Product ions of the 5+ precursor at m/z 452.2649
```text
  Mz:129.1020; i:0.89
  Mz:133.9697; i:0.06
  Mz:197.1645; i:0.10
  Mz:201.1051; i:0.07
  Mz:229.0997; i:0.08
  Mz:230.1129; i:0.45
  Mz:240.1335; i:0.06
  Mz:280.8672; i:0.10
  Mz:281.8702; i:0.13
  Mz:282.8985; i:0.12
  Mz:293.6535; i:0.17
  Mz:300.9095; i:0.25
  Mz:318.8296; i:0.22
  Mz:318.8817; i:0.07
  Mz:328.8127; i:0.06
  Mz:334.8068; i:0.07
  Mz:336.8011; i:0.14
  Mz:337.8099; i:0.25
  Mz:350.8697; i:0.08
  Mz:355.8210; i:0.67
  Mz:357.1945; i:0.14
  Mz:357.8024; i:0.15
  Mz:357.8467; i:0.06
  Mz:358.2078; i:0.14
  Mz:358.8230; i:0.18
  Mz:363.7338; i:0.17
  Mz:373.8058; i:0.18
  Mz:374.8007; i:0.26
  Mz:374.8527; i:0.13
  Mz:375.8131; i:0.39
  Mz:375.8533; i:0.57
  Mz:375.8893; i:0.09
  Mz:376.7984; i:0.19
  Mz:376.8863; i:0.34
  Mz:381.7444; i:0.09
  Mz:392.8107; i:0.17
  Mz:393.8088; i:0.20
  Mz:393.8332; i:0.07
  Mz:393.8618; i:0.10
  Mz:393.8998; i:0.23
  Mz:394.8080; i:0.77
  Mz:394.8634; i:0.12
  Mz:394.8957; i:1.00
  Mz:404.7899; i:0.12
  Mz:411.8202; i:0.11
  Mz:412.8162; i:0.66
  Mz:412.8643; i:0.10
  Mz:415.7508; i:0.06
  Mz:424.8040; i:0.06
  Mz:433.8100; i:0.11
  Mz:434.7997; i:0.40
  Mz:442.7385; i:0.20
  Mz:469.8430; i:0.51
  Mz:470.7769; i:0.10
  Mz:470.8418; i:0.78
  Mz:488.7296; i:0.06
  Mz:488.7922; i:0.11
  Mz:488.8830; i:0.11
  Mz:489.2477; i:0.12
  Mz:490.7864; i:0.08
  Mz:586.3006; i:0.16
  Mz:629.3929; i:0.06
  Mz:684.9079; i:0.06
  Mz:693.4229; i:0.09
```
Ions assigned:
  230.1129 y2 +PN
  358.2078 y3 +K
  489.2477 y4 +M
  586.3006 y5 +P
  293.6535 y5^2+
  629.3929 b10^2+
  693.4229 b11^2+ +Q
  684.9079 b11-17^2+
ID: KIKKYRLQQAQKGTPMKPN
Confidence: 0.90
Modifications: none; Formula: C100H173N31O26S; Calculated monoisotopic mass: 2256.2889 Da; Matched intensity: 9%; Source protein: Intercellular adhesion molecule 1 (ICAM1, P05362)

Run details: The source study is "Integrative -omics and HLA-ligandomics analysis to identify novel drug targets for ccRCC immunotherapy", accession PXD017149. In terms of species, the sample is from Homo sapiens. The sample: material: tumor tissue; clinical group: clear cell renal cell carcinoma; extract: HLA class II peptides (Tü39 and L243 immunoprecipitation). Prep note: protease digestion skipped. The fragmentation method was HCD, and the measurements were made on LTQ Orbitrap.